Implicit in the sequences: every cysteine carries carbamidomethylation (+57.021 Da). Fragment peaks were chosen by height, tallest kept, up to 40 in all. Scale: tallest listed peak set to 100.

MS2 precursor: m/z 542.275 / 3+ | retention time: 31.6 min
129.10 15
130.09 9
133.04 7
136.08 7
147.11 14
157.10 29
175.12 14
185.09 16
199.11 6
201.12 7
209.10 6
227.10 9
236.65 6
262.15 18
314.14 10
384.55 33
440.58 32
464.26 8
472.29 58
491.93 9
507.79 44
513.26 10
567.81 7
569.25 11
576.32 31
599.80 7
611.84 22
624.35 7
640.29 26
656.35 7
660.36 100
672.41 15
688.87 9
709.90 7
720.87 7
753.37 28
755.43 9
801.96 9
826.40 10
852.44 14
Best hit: SPEINQHM(ox)SIPISR
Chance of being right: 0.99
Neutral mass: 1623.803 Da
Order taken from the database: N5-M8, S9-I10, P11-I12
Labelled peaks: 157.10 -> a2, 175.12 -> y1, 185.09 -> b2, 236.65 -> y4^2, 262.15 -> y2, 314.14 -> b3, 472.29 -> y4, 513.26 -> y13^3, 567.81 -> y10-64^2, 599.80 -> y10^2, 624.35 -> y11-64^2, 656.35 -> y11^2, 672.41 -> y6, 688.87 -> y12-64^2, 720.87 -> y12^2

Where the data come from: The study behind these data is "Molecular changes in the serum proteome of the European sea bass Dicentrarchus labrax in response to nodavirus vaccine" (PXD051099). The sample derives from Dicentrarchus labrax. The sample: material: blood serum. Peptides were produced with trypsin as the protease. Analysis was carried out on Orbitrap Exploris 480.